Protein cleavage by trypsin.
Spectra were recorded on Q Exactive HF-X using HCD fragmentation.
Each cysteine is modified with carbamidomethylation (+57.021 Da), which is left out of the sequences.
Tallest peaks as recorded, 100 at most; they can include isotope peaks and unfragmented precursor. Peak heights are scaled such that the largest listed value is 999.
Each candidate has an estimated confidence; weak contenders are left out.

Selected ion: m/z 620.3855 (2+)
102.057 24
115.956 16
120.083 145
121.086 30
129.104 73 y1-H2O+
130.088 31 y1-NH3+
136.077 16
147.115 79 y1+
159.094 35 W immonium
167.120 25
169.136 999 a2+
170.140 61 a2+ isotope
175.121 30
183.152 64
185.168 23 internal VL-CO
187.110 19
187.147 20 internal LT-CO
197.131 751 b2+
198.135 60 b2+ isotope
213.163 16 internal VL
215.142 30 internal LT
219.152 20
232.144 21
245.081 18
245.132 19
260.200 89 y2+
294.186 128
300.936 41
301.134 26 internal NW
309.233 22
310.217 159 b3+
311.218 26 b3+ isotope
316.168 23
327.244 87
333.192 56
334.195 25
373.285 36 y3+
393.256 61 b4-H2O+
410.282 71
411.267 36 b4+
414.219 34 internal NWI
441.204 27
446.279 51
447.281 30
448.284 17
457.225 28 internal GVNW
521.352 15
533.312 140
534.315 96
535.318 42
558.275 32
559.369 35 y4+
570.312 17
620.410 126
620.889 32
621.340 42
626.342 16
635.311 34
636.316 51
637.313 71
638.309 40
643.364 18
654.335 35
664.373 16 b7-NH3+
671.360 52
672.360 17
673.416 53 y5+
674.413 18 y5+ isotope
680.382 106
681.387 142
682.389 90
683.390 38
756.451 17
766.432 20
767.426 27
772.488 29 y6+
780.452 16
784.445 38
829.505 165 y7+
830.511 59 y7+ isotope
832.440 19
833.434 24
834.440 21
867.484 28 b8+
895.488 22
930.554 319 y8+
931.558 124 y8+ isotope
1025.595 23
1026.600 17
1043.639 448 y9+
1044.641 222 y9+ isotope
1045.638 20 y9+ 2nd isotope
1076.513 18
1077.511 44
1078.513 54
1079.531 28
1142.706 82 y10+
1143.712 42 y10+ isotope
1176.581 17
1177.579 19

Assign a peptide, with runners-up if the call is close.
{"PVLTGVNWILK": "secure, 99%"}

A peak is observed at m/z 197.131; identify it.
The identity of the m/z 197.131 peak is b2+: the first 2 residues (PV), charge 1+.

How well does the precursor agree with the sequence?
The computed m/z is 620.3766; the error is therefore +14.3 ppm.